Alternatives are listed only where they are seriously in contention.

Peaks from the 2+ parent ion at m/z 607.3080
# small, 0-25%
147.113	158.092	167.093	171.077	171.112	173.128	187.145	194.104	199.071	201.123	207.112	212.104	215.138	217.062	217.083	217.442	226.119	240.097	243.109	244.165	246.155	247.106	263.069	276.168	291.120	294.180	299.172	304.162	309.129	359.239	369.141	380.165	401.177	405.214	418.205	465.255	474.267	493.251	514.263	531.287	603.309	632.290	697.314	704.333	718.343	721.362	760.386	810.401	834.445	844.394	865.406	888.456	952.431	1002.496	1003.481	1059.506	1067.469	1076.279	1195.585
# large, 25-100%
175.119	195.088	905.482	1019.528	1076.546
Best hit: HGNALW(+3.99)LNER
Match confidence: 0.90
Formula: C52H80N18O16
Mass error: +1.2 ppm
Source protein: Propionyl-CoA carboxylase alpha chain, mitochondrial (PCCA, P05165)
Position in protein: 279-288
Protein's organism: Homo sapiens
Fragment ions:
* 175.119 = y1
* 304.162 = y2
* 418.205 = y3
* 531.287 = y4
* 721.362 = y5
* 834.445 = y6
* 905.482 = y7
* 1019.528 = y8
* 1076.546 = y9
* 195.088 = b2
* 309.129 = b3
* 380.165 = b4
* 493.251 = b5
* 158.092 = y1-17
* 401.177 = y3-17
* 514.263 = y4-17
* 704.333 = y5-17
* 888.456 = y7-17
* 1002.496 = y8-17
* 291.120 = b3-18
* 167.093 = a2
* 465.255 = a5
* 243.109 = GNA internal
* 299.172 = NAL internal

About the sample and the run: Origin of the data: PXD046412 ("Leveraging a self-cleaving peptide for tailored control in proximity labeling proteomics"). The sample was taken from Homo sapiens. Sample details: material: cells; extract: streptavidin pull-down of biotinylated proteins. The peptides result from digestion with trypsin. Mass spectrometer: Q Exactive HF. Note that fragments of known charge are reported as if singly charged.